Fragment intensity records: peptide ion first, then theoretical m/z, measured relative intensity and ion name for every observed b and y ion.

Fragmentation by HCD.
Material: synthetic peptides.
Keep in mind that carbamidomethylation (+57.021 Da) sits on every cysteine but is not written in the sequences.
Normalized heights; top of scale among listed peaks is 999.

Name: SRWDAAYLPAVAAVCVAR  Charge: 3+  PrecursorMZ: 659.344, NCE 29
> 963.468|999 "b8"
> 1013.556|835 "y10"
> 850.384|728 "b7"
> 746.398|712 "y7"
> 507.282|600 "y10++"
> 675.361|579 "y6"
> 604.324|397 "y5"
> 845.466|395 "y8"
> 687.321|282 "b6"
> 505.255|229 "y4"
> 1131.558|222 "b10"
> 916.503|168 "y9"
> 482.238|114 "b8++"
> 425.696|112 "b7++"
> 530.764|111 "b9++"
> 175.119|109 "y1"
> 566.283|104 "b10++"
> 615.817|89 "b11++"
> 651.336|85 "b12++"
> 563.824|51 "y11++"
> 686.854|42 "b13++"
> 246.156|41 "y2"
> 645.355|40 "y12++"
> 345.224|35 "y3"
> 302.665|29 "y5++"

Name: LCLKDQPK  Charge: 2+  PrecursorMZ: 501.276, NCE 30
> 444.734|999 "y7++"
> 728.430|803 "y6"
> 274.122|461 "b2"
> 615.346|314 "y5"
> 147.113|217 "y1"
> 244.166|215 "y2"
> 888.461|184 "y7"
> 487.251|167 "y4"
> 630.328|114 "b5"
> 758.387|96 "b6"
> 372.224|83 "y3"
> 387.206|82 "b3"
> 364.719|53 "y6++"

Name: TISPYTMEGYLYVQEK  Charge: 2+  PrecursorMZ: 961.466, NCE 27
> 810.884|999 "y13++"
> 854.400|517 "y14++"
> 999.515|415 "y8"
> 1360.645|392 "y11"
> 1128.557|388 "y9"
> 1259.598|376 "y10"
> 1620.761|331 "y13"
> 666.346|260 "y5"
> 215.139|215 "b2"
> 1707.793|205 "y14"
> 779.430|170 "y6"
> 503.282|157 "y4"
> 302.171|135 "b3"
> 404.214|135 "y3"
> 942.493|107 "y7"
> 762.358|106 "y12++"
> 1523.709|104 "y12"
> 276.155|97 "y2"

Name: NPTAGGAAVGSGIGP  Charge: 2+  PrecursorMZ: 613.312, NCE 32
> 173.092|999 "y2"
> 116.071|450 "y1"
> 640.305|232 "b8"
> 739.373|145 "b9"
> 940.448|104 "b12"
> 569.268|91 "b7"
> 796.395|54 "b10"
> 212.103|44 "b2"
> 384.188|40 "b4"
> 1053.532|40 "b13"
> 286.176|25 "y3"
> 441.209|19 "b5"
> 883.427|18 "b11"
> 313.151|17 "b3"
> 487.251|16 "y6"

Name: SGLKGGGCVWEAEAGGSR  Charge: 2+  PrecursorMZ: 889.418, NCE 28
> 1392.596|999 "y14"
> 760.849|986 "y15++"
> 962.433|500 "y9"
> 647.311|298 "y7"
> 1335.575|268 "y13"
> 447.231|264 "y5"
> 817.391|257 "y16++"
> 776.353|250 "y8"
> 816.403|194 "b9"
> 443.261|186 "b5"
> 1061.501|165 "y10"
> 376.194|157 "y4"
> 1002.483|153 "b10"
> 386.240|150 "b4"
> 1131.525|143 "b11"
> 1278.553|130 "y12"
> 576.274|124 "y6"
> 1221.532|124 "y11"
> 500.283|109 "b6"
> 717.335|86 "b8"
> 1331.605|85 "b13"
> 557.304|82 "b7"
> 258.145|81 "b3"
> 845.902|74 "y17++"
> 175.119|58 "y1"
> 1202.562|51 "b12"
> 1520.691|48 "y15"
> 319.172|46 "y3"
> 1402.642|34 "b14"
> 262.151|15 "y2"

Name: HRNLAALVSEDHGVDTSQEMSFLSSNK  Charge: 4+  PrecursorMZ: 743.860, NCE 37
> 807.903|999 "b15++"
> 663.369|919 "b6"
> 332.188|809 "b6++"
> 435.220|751 "y4"
> 700.855|728 "b13++"
> 348.188|684 "y3"
> 348.190|684 "y6++"
> 782.404|634 "y7"
> 776.453|614 "b7"
> 1206.623|595 "b11"
> 388.730|549 "b7++"
> 261.151|482 "b4++"
> 261.156|482 "y2"
> 548.304|477 "y5"
> 672.344|451 "b12++"
> 913.445|399 "y8"
> 695.372|385 "y6"
> 147.113|348 "y1"
> 965.972|346 "b18++"
> 750.389|303 "b14++"
> 592.331|295 "b5"
> 1042.487|277 "y9"
> 687.331|243 "b19+++"
> 858.427|196 "b16++"
> 1091.596|195 "b10"
> 296.669|189 "b5++"
> 1139.530|183 "b21++"

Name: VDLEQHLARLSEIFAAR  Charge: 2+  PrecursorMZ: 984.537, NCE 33
> 877.489|999 "y15++"
> 175.119|259 "y1"
> 756.426|226 "y13++"
> 577.346|135 "y5"
> 696.367|97 "b12++"
> 906.504|78 "y8"
> 722.347|73 "b6"
> 1391.728|73 "b12"
> 835.431|63 "b7"
> 826.444|55 "b14++"
> 692.396|54 "y12++"
> 1062.569|52 "b9"
> 1062.605|52 "y9"
> 861.962|29 "b15++"
> 317.193|27 "y3"
> 793.420|26 "y7"
> 328.187|26 "b3"
> 752.910|22 "b13++"
> 585.288|21 "b5"
> 1133.643|20 "y10"
> 457.229|20 "b4"
> 631.846|18 "b11++"
> 215.103|15 "b2"

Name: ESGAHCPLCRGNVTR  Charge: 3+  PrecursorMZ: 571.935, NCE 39
> 536.788|999 "y9++"
> 616.803|927 "y10++"
> 685.332|343 "y11++"
> 175.119|333 "y1"
> 749.362|171 "y13++"
> 546.299|148 "y5"
> 792.878|85 "y14++"
> 720.851|66 "y12++"
> 431.719|58 "y7++"
> 274.103|46 "b3"
> 482.199|42 "b5"
> 276.167|42 "y2"
> 375.235|17 "y3"
> 642.230|16 "b6"
> 489.278|15 "y4"
> 217.082|15 "b2"
> 351.704|14 "y6++"

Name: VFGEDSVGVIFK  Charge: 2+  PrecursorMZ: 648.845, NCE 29
> 1050.547|999 "y10"
> 247.144|460 "b2"
> 563.355|240 "y5"
> 864.483|230 "y8"
> 407.265|217 "y3"
> 294.181|184 "y2"
> 599.311|177 "y11++"
> 749.456|152 "y7"
> 1197.615|134 "y11"
> 304.166|133 "b3"
> 993.525|98 "y9"
> 662.424|74 "y6"
> 147.113|72 "y1"
> 433.208|36 "b4"
> 506.334|34 "y4"
> 791.357|26 "b8"
> 548.235|25 "b5"
> 497.266|18 "y9++"
> 635.267|15 "b6"
> 890.425|12 "b9"
> 734.336|6 "b7"
> 1003.509|4 "b10"
> 525.777|4 "y10++"

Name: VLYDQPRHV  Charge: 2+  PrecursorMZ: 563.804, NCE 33
> 914.448|999 "y7"
> 751.385|451 "y6"
> 636.358|430 "y5"
> 508.299|426 "y4"
> 213.160|302 "b2"
> 457.728|185 "y7++"
> 1027.532|152 "y8"
> 514.270|150 "y8++"
> 255.145|50 "y2"
> 411.246|30 "y3"
> 872.462|26 "b7"
> 376.196|26 "y6++"
> 318.682|22 "y5++"
> 505.264|13 "b8++"
> 1009.521|11 "b8"
> 118.086|9 "y1"
> 716.361|4 "b6"